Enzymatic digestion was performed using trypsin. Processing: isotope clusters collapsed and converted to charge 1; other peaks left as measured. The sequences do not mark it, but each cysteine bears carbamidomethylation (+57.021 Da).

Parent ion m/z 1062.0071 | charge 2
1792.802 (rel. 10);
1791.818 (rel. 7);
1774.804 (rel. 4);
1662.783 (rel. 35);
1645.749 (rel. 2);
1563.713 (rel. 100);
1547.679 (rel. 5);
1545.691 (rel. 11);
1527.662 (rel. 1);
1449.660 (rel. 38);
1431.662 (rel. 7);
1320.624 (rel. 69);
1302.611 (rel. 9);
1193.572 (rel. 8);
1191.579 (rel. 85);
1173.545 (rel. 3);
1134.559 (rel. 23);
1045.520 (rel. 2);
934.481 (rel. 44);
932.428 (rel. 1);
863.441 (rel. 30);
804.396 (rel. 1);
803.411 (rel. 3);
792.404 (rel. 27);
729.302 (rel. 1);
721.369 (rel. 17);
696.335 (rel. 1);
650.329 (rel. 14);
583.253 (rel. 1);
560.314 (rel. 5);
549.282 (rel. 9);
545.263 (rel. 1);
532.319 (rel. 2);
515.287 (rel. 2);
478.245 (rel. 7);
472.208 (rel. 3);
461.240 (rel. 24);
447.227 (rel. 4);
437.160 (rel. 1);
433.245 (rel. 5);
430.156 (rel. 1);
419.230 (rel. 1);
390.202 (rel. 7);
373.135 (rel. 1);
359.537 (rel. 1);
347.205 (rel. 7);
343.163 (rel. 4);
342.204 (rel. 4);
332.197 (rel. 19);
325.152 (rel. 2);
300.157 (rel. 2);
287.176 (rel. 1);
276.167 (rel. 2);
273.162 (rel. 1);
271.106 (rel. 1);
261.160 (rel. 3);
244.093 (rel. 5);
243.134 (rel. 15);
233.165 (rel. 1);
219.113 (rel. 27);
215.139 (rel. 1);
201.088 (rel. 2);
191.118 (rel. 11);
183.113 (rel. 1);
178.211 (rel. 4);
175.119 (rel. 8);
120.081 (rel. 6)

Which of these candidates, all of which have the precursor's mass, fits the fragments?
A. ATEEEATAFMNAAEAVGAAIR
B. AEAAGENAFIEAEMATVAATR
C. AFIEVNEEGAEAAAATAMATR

C, that is, AFIEVNEEGAEAAAATAMATR.

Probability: 99%
Fragment ions: 120.081 = Imm-F, 175.119 = y1, 191.118 = a2, 201.088 = int. AE, 215.139 = int. IE-CO, 219.113 = b2, 233.165 = int. FI-CO, 243.134 = int. IE, 244.093 = int. NE, 261.160 = int. FI, 276.167 = y2, 325.152 = int. EVN-H2O, 332.197 = b3, 342.204 = int. IEV, 343.163 = int. EVN, 347.205 = y3, 373.135 = int. NEE, 390.202 = int. FIE, 430.156 = int. NEEG, 433.245 = a4, 461.240 = b4, 478.245 = y4, 549.282 = y5, 560.314 = b5, 650.329 = y6, 721.369 = y7, 792.404 = y8, 863.441 = y9, 934.481 = y10, 1045.520 = y11-H2O, 1134.559 = y12, 1191.579 = y13, 1302.611 = y14-H2O, 1320.624 = y14, 1431.662 = y15-H2O, 1449.660 = y15, 1545.691 = y16-H2O, 1563.713 = y16, 1662.783 = y17, 1774.804 = y18-NH3, 1791.818 = y18